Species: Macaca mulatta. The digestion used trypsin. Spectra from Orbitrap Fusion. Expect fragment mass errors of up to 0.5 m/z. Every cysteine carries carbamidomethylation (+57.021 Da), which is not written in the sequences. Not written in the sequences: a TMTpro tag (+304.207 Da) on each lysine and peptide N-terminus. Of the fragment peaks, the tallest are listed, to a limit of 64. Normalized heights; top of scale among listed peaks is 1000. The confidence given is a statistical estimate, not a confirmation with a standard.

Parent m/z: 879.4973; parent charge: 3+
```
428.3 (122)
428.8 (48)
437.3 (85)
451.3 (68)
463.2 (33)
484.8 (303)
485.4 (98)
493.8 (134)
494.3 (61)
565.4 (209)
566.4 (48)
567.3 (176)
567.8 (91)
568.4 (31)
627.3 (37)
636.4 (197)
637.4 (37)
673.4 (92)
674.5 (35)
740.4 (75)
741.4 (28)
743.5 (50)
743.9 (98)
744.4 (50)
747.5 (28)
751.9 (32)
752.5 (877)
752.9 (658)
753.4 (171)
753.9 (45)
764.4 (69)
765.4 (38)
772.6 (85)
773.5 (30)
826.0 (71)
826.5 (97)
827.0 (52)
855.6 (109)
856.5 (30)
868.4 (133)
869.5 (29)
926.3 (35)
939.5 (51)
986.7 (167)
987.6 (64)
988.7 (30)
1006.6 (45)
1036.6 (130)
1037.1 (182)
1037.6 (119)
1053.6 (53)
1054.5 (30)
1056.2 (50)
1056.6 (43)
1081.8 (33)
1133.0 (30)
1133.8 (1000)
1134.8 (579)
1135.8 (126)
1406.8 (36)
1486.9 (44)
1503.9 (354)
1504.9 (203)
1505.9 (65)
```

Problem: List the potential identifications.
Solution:
1. ASPLVTLFPPSSEELQANK | 0.99

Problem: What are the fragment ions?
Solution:
mz,ion
1133.8,b8
752.5,y11²⁺
1134.8,b8 isotope
1503.9,y11
565.4,y2
1504.9,y11 isotope
636.4,y3
986.7,b7
1036.6,b17²⁺
855.6,b6-H2O
673.4,b4
437.3,b6²⁺
772.6,b5
826.0,y12²⁺
764.4,y4
451.3,y1
987.6,b7 isotope
566.4,y2 isotope
1006.6,y6
1486.9,y11-NH3
765.4,y4 isotope
637.4,y3 isotope
1406.8,y10
674.5,b4 isotope
463.2,b2
856.5,b6-H2O isotope
773.5,b5 isotope
747.5,y4-NH3